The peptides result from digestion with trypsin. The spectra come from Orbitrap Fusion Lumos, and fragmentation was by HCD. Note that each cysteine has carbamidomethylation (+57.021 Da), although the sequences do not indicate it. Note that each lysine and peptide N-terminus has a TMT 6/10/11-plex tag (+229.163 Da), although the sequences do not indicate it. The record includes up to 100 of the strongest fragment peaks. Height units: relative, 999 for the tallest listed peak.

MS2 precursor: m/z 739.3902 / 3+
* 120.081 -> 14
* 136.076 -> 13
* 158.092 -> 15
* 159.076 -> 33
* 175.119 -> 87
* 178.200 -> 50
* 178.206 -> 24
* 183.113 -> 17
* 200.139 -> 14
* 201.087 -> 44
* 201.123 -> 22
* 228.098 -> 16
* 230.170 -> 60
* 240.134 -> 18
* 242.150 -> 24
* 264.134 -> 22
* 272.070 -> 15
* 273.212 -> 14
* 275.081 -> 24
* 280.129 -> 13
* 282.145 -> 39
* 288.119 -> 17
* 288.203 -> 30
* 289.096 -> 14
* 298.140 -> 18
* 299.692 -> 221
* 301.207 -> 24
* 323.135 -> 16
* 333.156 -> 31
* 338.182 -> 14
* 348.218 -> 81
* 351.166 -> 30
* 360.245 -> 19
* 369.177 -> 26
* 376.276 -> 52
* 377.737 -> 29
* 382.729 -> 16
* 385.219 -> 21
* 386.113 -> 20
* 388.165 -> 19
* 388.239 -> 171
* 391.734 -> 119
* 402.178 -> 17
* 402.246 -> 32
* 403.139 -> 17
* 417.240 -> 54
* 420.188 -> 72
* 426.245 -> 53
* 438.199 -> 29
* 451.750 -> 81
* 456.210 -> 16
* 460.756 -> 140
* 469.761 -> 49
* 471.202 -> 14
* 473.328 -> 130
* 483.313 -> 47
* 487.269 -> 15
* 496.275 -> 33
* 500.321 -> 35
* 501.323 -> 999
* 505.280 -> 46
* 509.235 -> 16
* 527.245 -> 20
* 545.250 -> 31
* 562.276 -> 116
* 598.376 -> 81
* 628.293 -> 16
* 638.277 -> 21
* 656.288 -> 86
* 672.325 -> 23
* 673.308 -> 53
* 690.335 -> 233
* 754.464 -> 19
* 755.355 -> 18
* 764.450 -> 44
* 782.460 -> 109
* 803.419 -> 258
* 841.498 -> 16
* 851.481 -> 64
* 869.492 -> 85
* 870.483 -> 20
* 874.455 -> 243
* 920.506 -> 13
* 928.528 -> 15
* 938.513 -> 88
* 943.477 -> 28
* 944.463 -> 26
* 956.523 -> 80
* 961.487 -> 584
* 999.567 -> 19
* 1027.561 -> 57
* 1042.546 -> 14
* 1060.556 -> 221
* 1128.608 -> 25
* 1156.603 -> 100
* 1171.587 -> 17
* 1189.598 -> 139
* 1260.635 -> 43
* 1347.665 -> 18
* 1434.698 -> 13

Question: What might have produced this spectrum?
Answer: ASLPPSSSAEVSAIQCNIR (99%)

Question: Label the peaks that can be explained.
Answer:
- y1-NH3, 158.092
- internal SA, 159.076
- y1, 175.119
- internal SL-H2O, 183.113
- internal AE, 201.087
- internal SL, 201.123
- whole tag, 230.170
- internal IQ, 242.150
- internal PPS-H2O, 264.134
- a1, 273.212
- internal CN, 275.081
- internal PPS, 282.145
- internal SAE, 288.119
- y2, 288.203
- internal QC, 289.096
- b1, 301.207
- a2, 360.245
- internal PPSS, 369.177
- y3-NH3, 385.219
- internal CNI, 388.165
- b2, 388.239
- internal IQC, 402.178
- y3, 402.246
- internal QCN, 403.139
- internal PPSSS, 456.210
- a3, 473.328
- b3-H2O, 483.313
- b3, 501.323
- internal PPSSSA, 527.245
- y4-NH3, 545.250
- y4, 562.276
- b4, 598.376
- y5-NH3, 673.308
- y5, 690.335
- a6, 754.464
- b6-H2O, 764.450
- b6, 782.460
- y6, 803.419
- a7, 841.498
- b7-H2O, 851.481
- b7, 869.492
- y7, 874.455
- a8, 928.528
- b8-H2O, 938.513
- y8-H2O, 943.477
- y8-NH3, 944.463
- b8, 956.523
- y8, 961.487
- a9, 999.567
- b9, 1027.561
- y9-H2O, 1042.546
- y9, 1060.556
- a10, 1128.608
- b10, 1156.603
- y10-H2O, 1171.587
- y10, 1189.598
- y11, 1260.635
- y12, 1347.665
- y13, 1434.698